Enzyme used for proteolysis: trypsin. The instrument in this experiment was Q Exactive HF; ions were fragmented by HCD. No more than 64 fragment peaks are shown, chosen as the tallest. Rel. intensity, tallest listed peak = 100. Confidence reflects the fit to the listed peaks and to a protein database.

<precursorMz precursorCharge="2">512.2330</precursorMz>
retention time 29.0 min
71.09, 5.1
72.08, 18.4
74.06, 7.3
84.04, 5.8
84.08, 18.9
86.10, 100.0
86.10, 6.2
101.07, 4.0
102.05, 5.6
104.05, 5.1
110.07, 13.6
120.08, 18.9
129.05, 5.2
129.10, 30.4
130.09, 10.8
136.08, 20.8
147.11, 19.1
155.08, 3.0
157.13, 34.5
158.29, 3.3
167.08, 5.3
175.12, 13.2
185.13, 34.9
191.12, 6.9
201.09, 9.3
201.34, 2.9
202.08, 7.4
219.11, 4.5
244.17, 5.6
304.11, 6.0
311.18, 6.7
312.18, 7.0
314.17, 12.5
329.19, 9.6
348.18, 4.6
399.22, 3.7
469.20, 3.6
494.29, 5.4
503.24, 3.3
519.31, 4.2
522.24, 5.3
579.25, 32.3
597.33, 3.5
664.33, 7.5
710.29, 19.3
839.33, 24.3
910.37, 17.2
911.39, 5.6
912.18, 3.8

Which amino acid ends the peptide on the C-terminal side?
R = arginine.

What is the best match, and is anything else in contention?
IAEMGSMER
P(correct): 99%

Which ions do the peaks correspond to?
{"immonium E-H2O": 84.04, "immonium L/I": 86.10, "immonium E": 102.05, "immonium M": 104.05, "a2": 157.13, "y1": 175.12, "b2": 185.13, "internal-AE": 201.09, "b3": 314.17, "y4": 522.24, "y5": 579.25, "y6": 710.29, "y7": 839.33, "y8": 910.37}

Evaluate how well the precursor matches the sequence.
The error is -1.0 ppm relative to the theoretical m/z of 512.2335.